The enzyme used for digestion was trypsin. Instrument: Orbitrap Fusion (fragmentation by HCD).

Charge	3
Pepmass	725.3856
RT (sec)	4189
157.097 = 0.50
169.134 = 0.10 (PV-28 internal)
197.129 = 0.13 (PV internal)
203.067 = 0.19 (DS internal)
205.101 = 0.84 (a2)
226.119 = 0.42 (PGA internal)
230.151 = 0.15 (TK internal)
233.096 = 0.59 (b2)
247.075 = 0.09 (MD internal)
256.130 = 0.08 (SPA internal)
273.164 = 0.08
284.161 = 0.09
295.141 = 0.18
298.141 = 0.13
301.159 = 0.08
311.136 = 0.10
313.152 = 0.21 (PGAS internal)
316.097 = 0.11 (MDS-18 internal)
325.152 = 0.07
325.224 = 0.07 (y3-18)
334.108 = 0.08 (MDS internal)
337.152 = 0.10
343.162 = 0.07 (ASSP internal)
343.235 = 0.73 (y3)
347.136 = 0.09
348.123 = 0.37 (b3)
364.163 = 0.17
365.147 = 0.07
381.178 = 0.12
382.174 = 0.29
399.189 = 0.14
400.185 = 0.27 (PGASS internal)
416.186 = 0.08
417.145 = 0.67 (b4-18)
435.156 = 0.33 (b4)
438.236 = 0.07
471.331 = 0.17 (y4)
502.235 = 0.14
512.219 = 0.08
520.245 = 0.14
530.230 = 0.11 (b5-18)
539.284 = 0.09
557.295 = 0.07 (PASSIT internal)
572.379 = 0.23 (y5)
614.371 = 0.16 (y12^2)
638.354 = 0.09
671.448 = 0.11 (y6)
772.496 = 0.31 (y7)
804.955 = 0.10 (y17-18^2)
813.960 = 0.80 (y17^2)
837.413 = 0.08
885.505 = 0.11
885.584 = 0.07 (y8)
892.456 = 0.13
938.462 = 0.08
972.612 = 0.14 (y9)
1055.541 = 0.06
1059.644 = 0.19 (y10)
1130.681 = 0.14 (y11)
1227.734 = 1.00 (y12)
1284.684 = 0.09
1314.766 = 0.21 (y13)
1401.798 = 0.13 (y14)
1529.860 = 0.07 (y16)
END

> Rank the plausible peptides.
TMDSIPGASSPASSITVTKPVK
ID confidence: 99%